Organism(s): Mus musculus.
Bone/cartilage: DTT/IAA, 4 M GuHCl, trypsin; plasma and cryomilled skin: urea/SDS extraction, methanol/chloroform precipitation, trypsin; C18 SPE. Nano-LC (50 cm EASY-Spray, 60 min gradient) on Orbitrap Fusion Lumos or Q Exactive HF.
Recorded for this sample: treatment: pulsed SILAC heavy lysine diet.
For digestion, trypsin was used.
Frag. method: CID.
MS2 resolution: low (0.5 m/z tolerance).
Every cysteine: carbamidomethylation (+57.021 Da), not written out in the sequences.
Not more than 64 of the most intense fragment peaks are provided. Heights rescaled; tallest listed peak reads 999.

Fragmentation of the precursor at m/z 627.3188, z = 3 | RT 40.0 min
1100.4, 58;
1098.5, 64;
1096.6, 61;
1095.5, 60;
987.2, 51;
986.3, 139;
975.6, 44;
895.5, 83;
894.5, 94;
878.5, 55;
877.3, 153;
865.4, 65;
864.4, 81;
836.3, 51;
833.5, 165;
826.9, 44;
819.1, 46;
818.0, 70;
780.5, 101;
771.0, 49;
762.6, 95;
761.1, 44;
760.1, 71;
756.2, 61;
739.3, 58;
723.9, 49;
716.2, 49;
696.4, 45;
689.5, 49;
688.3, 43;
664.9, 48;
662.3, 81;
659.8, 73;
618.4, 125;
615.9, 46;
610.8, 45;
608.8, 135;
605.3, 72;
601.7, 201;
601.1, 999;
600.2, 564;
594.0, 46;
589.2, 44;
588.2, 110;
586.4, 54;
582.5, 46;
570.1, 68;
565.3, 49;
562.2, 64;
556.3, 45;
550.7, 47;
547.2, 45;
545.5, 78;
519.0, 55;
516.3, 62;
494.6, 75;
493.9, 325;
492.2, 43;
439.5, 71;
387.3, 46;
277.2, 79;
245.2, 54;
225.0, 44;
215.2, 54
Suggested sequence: ITNK[Label:13C(6)]VFANPEDCAGFGK[Label:13C(6)], near certain, 99%
Mods: a heavy SILAC label on K4 and a heavy SILAC label on K17 | Elemental formula: C70[13C]12H126N22O26S | Monoisotopic mass: 1878.9337 Da | Mass error: +0.5 ppm | Matched intensity: 28% | Bond coverage: 8 of 16 | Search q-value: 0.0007 | Protein match: Microsomal glutathione S-transferase 1 (Mgst1, Q91VS7) | Protein positions: 39-55 | Precursor neutral mass: 1878.935 Da
Fragment ions: 493.9 (y9++) | 833.5 (y15++) | 877.3 (b8-NH3) | 986.3 (y9) | 618.4 (b11++) | 780.5 (b7) | 762.6 (b14++) | 894.5 (b8) | 864.4 (b16++) | 659.8 (y12++) | 562.2 (b5) | 1100.4 (y10) | 878.5 (b8-NH3 iso1) | 215.2 (b2) | 586.4 (y11++) | 987.2 (y9 iso1) | 550.7 (y10++)